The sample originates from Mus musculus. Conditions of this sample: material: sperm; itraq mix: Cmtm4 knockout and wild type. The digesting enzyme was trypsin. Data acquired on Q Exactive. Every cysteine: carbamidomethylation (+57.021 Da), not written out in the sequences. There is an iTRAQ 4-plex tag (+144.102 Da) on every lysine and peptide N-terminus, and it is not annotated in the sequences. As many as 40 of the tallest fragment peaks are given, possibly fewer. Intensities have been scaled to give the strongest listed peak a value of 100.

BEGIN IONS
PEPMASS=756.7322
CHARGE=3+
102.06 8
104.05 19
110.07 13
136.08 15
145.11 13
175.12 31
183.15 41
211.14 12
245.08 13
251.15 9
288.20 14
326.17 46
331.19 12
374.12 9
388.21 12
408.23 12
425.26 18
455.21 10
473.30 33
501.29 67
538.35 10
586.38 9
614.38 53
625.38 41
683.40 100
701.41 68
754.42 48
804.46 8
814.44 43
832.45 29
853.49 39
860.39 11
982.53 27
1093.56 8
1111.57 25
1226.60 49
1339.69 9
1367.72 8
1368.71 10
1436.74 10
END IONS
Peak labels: 683.40 is b5-H2O | 701.41 is b5 | 501.29 is b3 | 614.38 is b4 | 1226.60 is y10 | 754.42 is y6 | 326.17 is PID internal | 814.44 is b6-H2O | 625.38 is y5 | 183.15 is PI-CO internal | 853.49 is y7 | 473.30 is a3 | 175.12 is y1 | 832.45 is b6 | 982.53 is y8 | 1111.57 is y9 | 104.05 is immonium M | 425.26 is y3 | 288.20 is y2 | 145.11 is tag ion | 245.08 is DE internal | 110.07 is immonium H | 388.21 is b2 | 408.23 is y3-NH3 | 331.19 is b1 | 211.14 is PI internal | 538.35 is y4 | 1436.74 is y12 | 455.21 is PIDE internal | 251.15 is LH internal | 586.38 is a4 | 1339.69 is y11 | 374.12 is DEE internal | 1093.56 is y9-H2O | 804.46 is a6 | 102.06 is immonium E
ID: WGLLSMPIDEEVESLHLR (high)
Chemical formula: C99[13C]3H162N25[15N]O30S
Mass error: +0.3 ppm
Matched intensity: 96%
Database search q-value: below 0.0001
Protein: DnaJ heat shock protein family (Hsp40) member C13 (Dnajc13, D4AFX7)
Taxon: Mus musculus